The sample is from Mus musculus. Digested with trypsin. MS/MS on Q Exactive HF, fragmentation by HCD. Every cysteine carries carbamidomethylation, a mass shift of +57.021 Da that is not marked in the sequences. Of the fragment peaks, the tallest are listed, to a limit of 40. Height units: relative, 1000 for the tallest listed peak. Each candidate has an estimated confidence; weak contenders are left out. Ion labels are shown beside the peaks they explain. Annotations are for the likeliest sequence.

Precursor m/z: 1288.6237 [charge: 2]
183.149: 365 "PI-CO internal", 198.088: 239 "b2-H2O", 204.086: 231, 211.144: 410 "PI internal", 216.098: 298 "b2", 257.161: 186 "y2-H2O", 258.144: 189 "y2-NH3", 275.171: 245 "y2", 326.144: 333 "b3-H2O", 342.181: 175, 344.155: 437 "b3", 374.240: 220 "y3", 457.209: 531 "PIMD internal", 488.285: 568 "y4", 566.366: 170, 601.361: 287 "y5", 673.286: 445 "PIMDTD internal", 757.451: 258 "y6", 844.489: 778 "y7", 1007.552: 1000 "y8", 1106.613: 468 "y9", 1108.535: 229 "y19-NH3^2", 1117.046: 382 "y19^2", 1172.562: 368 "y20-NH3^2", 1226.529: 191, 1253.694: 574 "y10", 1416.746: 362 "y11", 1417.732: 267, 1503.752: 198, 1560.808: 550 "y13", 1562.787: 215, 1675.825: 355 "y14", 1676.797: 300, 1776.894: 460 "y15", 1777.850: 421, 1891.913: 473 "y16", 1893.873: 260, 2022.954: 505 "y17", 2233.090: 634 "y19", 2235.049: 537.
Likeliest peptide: NTQPIMDTDGSYFVYSK[+27.9949]LNVQK, strong
Error: +2.5 ppm
Bonds covered: 17 of 21
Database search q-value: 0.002
Precursor neutral mass: 2575.233 Da
Order not fixed by the main ion series: N1-T2, P4-I5, G10-S11, Q21-K22